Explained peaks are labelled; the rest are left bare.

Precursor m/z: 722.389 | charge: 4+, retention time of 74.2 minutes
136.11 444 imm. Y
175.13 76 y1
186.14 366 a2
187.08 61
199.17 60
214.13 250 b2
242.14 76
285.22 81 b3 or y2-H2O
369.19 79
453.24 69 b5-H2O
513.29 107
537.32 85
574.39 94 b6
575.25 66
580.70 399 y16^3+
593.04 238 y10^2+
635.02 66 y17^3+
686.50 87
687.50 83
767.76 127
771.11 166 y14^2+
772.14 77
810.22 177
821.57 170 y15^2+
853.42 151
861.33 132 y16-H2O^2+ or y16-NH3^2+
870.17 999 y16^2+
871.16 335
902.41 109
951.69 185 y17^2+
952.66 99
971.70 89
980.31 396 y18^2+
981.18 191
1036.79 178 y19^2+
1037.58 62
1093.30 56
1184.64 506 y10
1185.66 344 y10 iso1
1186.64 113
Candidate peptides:
1) NVASVCLQIGYPTVASVPHSIINGYKR [90%]
PTMs: none
Molecular formula: C129H208N36O37S
Matched intensity: 69%
Backbone bonds with an ion: 10 of 26
Protein match: Large ribosomal subunit protein uL10 (Rplp0, P14869)
Species: Mus musculus

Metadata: In terms of species, the sample is from Mus musculus. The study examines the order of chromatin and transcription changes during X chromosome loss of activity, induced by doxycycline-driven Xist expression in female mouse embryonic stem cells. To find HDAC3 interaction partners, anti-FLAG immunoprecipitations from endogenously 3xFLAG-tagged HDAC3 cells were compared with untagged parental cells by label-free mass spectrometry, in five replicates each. Sample conditions: strain: TX1072 female embryonic stem cell line or derived clone; material: embryonic stem cell nuclear extract; extract: anti-FLAG immunoprecipitation, on-bead digest. Proteins were proteolysed with trypsin. Acquired on Orbitrap Fusion with HCD. The fragment scans are low resolution (about ±0.5 m/z).